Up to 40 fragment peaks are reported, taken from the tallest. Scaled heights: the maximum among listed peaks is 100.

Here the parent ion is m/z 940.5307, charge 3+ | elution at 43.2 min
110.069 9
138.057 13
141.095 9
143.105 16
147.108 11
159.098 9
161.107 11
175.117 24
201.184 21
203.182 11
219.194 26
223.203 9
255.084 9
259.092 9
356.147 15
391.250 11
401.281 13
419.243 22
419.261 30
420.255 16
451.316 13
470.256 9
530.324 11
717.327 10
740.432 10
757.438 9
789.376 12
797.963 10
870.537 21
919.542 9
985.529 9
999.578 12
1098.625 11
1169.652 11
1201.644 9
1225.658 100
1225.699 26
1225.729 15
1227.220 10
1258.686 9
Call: (itraq8)-NPSADM(ox)LLK(itraq8)PEELNLELIR (90%)
Modified residues: an iTRAQ 8-plex tag on the N-terminus, oxidation on M6 and an iTRAQ 8-plex tag on K9
Monoisotopic mass: 2818.5724 Da
Mass error: -0.8 ppm
Share of listed intensity explained: 30%
Bonds covered: 8 of 18
Residues whose order the peaks leave open: P2-K9, P10-E11, N14-L15
Peak labels: {"y1": 175.117, "y3": 401.281, "y4": 530.324, "y6": 757.438, "y7": 870.537, "y8": 999.578, "y10": 1225.699, "b1": 419.261, "b9++": 797.963, "y6-NH3": 740.432, "b16-NH3++": 1201.644, "int. ELNL": 470.256}

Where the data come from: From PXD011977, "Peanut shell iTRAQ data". Origin (species): Arachis hypogaea. The sample: run type: fraction series; material: shell; extract: high-pH reversed-phase peptide fraction; itraq channels: mixed treatment conditions. The enzyme used for digestion was trypsin. MS used: TripleTOF 5600.